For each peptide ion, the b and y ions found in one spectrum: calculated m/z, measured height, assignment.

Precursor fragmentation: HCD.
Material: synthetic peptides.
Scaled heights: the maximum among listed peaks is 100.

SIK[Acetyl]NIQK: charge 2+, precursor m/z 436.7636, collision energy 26
{"mz": 147.113, "int": 11} = y1
{"mz": 201.123, "int": 17} = b2
{"mz": 275.171, "int": 6} = y2
{"mz": 336.706, "int": 8} = y5++
{"mz": 371.229, "int": 7} = b3
{"mz": 388.255, "int": 5} = y3
{"mz": 393.248, "int": 10} = y6++
{"mz": 485.272, "int": 5} = b4
{"mz": 502.298, "int": 17} = y4
{"mz": 598.356, "int": 4} = b5
{"mz": 672.404, "int": 100} = y5
{"mz": 785.488, "int": 2} = y6

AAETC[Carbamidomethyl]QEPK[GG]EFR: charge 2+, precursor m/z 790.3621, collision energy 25
{"mz": 143.081, "int": 27} = b2
{"mz": 175.119, "int": 15} = y1
{"mz": 272.124, "int": 19} = b3
{"mz": 322.187, "int": 38} = y2
{"mz": 373.172, "int": 28} = b4
{"mz": 451.230, "int": 28} = y3
{"mz": 533.202, "int": 15} = b5
{"mz": 604.280, "int": 23} = y8++
{"mz": 654.804, "int": 79} = y9++
{"mz": 661.261, "int": 17} = b6
{"mz": 719.325, "int": 48} = y10++
{"mz": 754.844, "int": 28} = y11++
{"mz": 919.463, "int": 100} = y6
{"mz": 1047.522, "int": 80} = y7
{"mz": 1129.494, "int": 11} = b9
{"mz": 1207.552, "int": 88} = y8
{"mz": 1258.537, "int": 15} = b10
{"mz": 1308.600, "int": 36} = y9

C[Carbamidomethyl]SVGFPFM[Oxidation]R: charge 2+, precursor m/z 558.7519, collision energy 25
{"mz": 175.119, "int": 7} = y1
{"mz": 248.070, "int": 37} = b2
{"mz": 283.641, "int": 3} = y4++
{"mz": 322.154, "int": 2} = y2
{"mz": 347.138, "int": 24} = b3
{"mz": 357.176, "int": 4} = y5++
{"mz": 404.160, "int": 14} = b4
{"mz": 435.221, "int": 4} = y7++
{"mz": 469.223, "int": 2} = y3
{"mz": 478.737, "int": 1} = y8++
{"mz": 551.228, "int": 10} = b5
{"mz": 566.276, "int": 100} = y4
{"mz": 713.344, "int": 19} = y5
{"mz": 770.365, "int": 94} = y6
{"mz": 869.434, "int": 41} = y7
{"mz": 956.466, "int": 8} = y8

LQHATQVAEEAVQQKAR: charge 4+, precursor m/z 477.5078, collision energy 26
{"mz": 175.119, "int": 4} = y1
{"mz": 246.156, "int": 4} = y2
{"mz": 276.150, "int": 2} = b5++
{"mz": 315.688, "int": 3} = y5++
{"mz": 340.180, "int": 13} = b6++
{"mz": 353.524, "int": 2} = y9+++
{"mz": 365.222, "int": 4} = y6++
{"mz": 374.251, "int": 3} = y3
{"mz": 377.204, "int": 4} = y10+++
{"mz": 379.209, "int": 2} = b3
{"mz": 389.714, "int": 10} = b7++
{"mz": 400.741, "int": 15} = y7++
{"mz": 410.226, "int": 1} = y11+++
{"mz": 425.233, "int": 3} = b8++
{"mz": 450.246, "int": 4} = b4
{"mz": 465.262, "int": 35} = y8++
{"mz": 489.754, "int": 1} = b9++
{"mz": 502.310, "int": 5} = y4
{"mz": 529.783, "int": 65} = y9++
{"mz": 551.294, "int": 4} = b5
{"mz": 554.275, "int": 1} = b10++
{"mz": 555.960, "int": 4} = y15+++
{"mz": 565.302, "int": 100} = y10++
{"mz": 578.304, "int": 1} = b16+++
{"mz": 614.836, "int": 31} = y11++
{"mz": 630.368, "int": 16} = y5
{"mz": 678.865, "int": 3} = y12++
{"mz": 679.352, "int": 29} = b6
{"mz": 729.437, "int": 5} = y6
{"mz": 778.421, "int": 9} = b7
{"mz": 800.474, "int": 5} = y7
{"mz": 849.458, "int": 3} = b8
{"mz": 929.516, "int": 4} = y8
{"mz": 978.500, "int": 1} = b9

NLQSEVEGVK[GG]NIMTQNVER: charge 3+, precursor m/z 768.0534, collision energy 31
{"mz": 175.119, "int": 13} = y1
{"mz": 228.134, "int": 41} = b2
{"mz": 304.162, "int": 11} = y2
{"mz": 356.193, "int": 26} = b3
{"mz": 403.230, "int": 9} = y3
{"mz": 443.225, "int": 6} = b4
{"mz": 517.273, "int": 14} = y4
{"mz": 572.267, "int": 4} = b5
{"mz": 645.331, "int": 24} = y5
{"mz": 671.336, "int": 5} = b6
{"mz": 673.846, "int": 28} = y10++
{"mz": 723.380, "int": 6} = y11++
{"mz": 746.379, "int": 64} = y6
{"mz": 751.891, "int": 23} = y12++
{"mz": 816.412, "int": 19} = y13++
{"mz": 865.946, "int": 14} = y14++
{"mz": 877.420, "int": 100} = y7
{"mz": 930.468, "int": 14} = y15++
{"mz": 956.468, "int": 43} = b9
{"mz": 973.984, "int": 31} = y16++
{"mz": 990.504, "int": 29} = y8
{"mz": 1038.013, "int": 20} = y17++
{"mz": 1104.547, "int": 43} = y9
{"mz": 1198.606, "int": 7} = b10
{"mz": 1346.684, "int": 18} = y10
{"mz": 1502.774, "int": 6} = y12

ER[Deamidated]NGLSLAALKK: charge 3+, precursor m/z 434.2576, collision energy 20
{"mz": 147.113, "int": 5} = y1
{"mz": 230.168, "int": 3} = y4++
{"mz": 265.687, "int": 13} = y5++
{"mz": 275.208, "int": 3} = y2
{"mz": 287.135, "int": 4} = b2
{"mz": 322.229, "int": 10} = y6++
{"mz": 329.661, "int": 3} = b6++
{"mz": 365.745, "int": 42} = y7++
{"mz": 386.203, "int": 2} = b7++
{"mz": 388.292, "int": 5} = y3
{"mz": 421.722, "int": 4} = b8++
{"mz": 422.287, "int": 9} = y8++
{"mz": 450.797, "int": 49} = y9++
{"mz": 458.199, "int": 4} = b4
{"mz": 459.329, "int": 19} = y4
{"mz": 507.819, "int": 100} = y10++
{"mz": 530.366, "int": 32} = y5
{"mz": 571.283, "int": 2} = b5
{"mz": 586.362, "int": 2} = y11++
{"mz": 643.450, "int": 7} = y6
{"mz": 658.315, "int": 7} = b6
{"mz": 730.482, "int": 13} = y7
{"mz": 771.400, "int": 1} = b7

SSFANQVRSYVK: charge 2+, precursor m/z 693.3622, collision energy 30
{"mz": 147.113, "int": 100} = y1
{"mz": 175.071, "int": 8} = b2
{"mz": 246.181, "int": 44} = y2
{"mz": 322.140, "int": 29} = b3
{"mz": 393.177, "int": 18} = b4
{"mz": 489.244, "int": 9} = b9++
{"mz": 496.277, "int": 8} = y4
{"mz": 497.277, "int": 9} = y8++
{"mz": 507.220, "int": 5} = b5
{"mz": 532.796, "int": 44} = y9++
{"mz": 570.775, "int": 8} = b10++
{"mz": 606.330, "int": 63} = y10++
{"mz": 649.846, "int": 38} = y11++
{"mz": 652.378, "int": 41} = y5
{"mz": 751.446, "int": 34} = y6
{"mz": 879.505, "int": 30} = y7
{"mz": 890.448, "int": 9} = b8
{"mz": 977.480, "int": 19} = b9
{"mz": 993.548, "int": 44} = y8
{"mz": 1064.585, "int": 93} = y9
{"mz": 1140.543, "int": 55} = b10
{"mz": 1239.612, "int": 84} = b11

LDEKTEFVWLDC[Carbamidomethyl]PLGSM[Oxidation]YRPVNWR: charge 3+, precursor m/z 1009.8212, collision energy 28
{"mz": 229.118, "int": 20} = b2
{"mz": 358.161, "int": 19} = b3
{"mz": 587.304, "int": 19} = b5
{"mz": 641.311, "int": 15} = y10++
{"mz": 671.362, "int": 11} = y5
{"mz": 716.346, "int": 19} = b6
{"mz": 746.380, "int": 16} = y12++
{"mz": 826.395, "int": 65} = y13++
{"mz": 863.415, "int": 9} = b7
{"mz": 883.909, "int": 24} = y14++
{"mz": 902.435, "int": 8} = b15++
{"mz": 940.451, "int": 23} = y15++
{"mz": 962.483, "int": 19} = b8
{"mz": 1033.490, "int": 100} = y16++
{"mz": 1083.025, "int": 36} = y17++
{"mz": 1156.559, "int": 35} = y18++
{"mz": 1221.080, "int": 25} = y19++
{"mz": 1271.604, "int": 47} = y20++
{"mz": 1335.651, "int": 8} = y21++

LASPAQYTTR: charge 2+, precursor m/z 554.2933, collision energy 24
{"mz": 185.128, "int": 28} = b2
{"mz": 272.160, "int": 21} = b3
{"mz": 276.167, "int": 1} = y2
{"mz": 370.190, "int": 1} = y6++
{"mz": 377.214, "int": 3} = y3
{"mz": 418.717, "int": 76} = y7++
{"mz": 440.250, "int": 1} = b5
{"mz": 462.233, "int": 100} = y8++
{"mz": 497.751, "int": 2} = y9++
{"mz": 540.278, "int": 10} = y4
{"mz": 568.309, "int": 1} = b6
{"mz": 668.336, "int": 14} = y5
{"mz": 739.373, "int": 7} = y6
{"mz": 836.426, "int": 46} = y7
{"mz": 923.458, "int": 29} = y8
{"mz": 994.495, "int": 6} = y9

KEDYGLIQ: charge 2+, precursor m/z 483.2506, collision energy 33
{"mz": 147.076, "int": 100} = y1
{"mz": 258.145, "int": 6} = b2
{"mz": 260.160, "int": 16} = y2
{"mz": 373.172, "int": 9} = b3
{"mz": 536.235, "int": 3} = b4
{"mz": 593.257, "int": 10} = b5
{"mz": 706.341, "int": 43} = b6
{"mz": 819.425, "int": 12} = b7

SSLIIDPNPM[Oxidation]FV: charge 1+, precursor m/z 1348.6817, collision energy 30
{"mz": 265.155, "int": 3} = y2
{"mz": 288.155, "int": 12} = b3
{"mz": 401.239, "int": 17} = b4
{"mz": 412.190, "int": 5} = y3
{"mz": 509.243, "int": 100} = y4
{"mz": 514.324, "int": 3} = b5
{"mz": 623.286, "int": 5} = y5
{"mz": 629.350, "int": 3} = b6
{"mz": 720.339, "int": 35} = y6
{"mz": 835.365, "int": 7} = y7
{"mz": 840.446, "int": 3} = b8

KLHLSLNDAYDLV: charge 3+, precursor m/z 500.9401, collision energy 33
{"mz": 118.086, "int": 100} = y1
{"mz": 231.170, "int": 17} = y2
{"mz": 242.186, "int": 5} = b2
{"mz": 346.726, "int": 2} = b6++
{"mz": 379.245, "int": 12} = b3
{"mz": 403.748, "int": 4} = b7++
{"mz": 461.261, "int": 79} = b8++
{"mz": 492.329, "int": 17} = b4
{"mz": 496.780, "int": 81} = b9++
{"mz": 578.311, "int": 14} = b10++
{"mz": 579.361, "int": 4} = b5
{"mz": 635.825, "int": 54} = b11++
{"mz": 806.488, "int": 6} = b7
{"mz": 921.515, "int": 13} = b8
{"mz": 992.552, "int": 25} = b9
{"mz": 1155.616, "int": 1} = b10
{"mz": 1270.643, "int": 13} = b11

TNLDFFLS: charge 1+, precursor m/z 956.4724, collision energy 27
{"mz": 216.098, "int": 43} = b2
{"mz": 219.134, "int": 5} = y2
{"mz": 329.182, "int": 18} = b3
{"mz": 366.202, "int": 4} = y3
{"mz": 444.209, "int": 61} = b4
{"mz": 513.271, "int": 7} = y4
{"mz": 591.277, "int": 66} = b5
{"mz": 738.346, "int": 100} = b6
{"mz": 851.430, "int": 52} = b7

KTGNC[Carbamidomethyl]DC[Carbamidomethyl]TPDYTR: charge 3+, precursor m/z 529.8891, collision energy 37
{"mz": 175.119, "int": 18} = y1
{"mz": 230.150, "int": 4} = b2
{"mz": 276.167, "int": 4} = y2
{"mz": 281.126, "int": 2} = b5++
{"mz": 287.171, "int": 1} = b3
{"mz": 326.158, "int": 25} = y5++
{"mz": 338.640, "int": 3} = b6++
{"mz": 401.214, "int": 7} = b4
{"mz": 439.230, "int": 49} = y3
{"mz": 554.257, "int": 33} = y4
{"mz": 561.245, "int": 4} = b5
{"mz": 651.310, "int": 100} = y5
{"mz": 752.357, "int": 8} = y6
{"mz": 836.303, "int": 6} = b7
{"mz": 912.388, "int": 2} = y7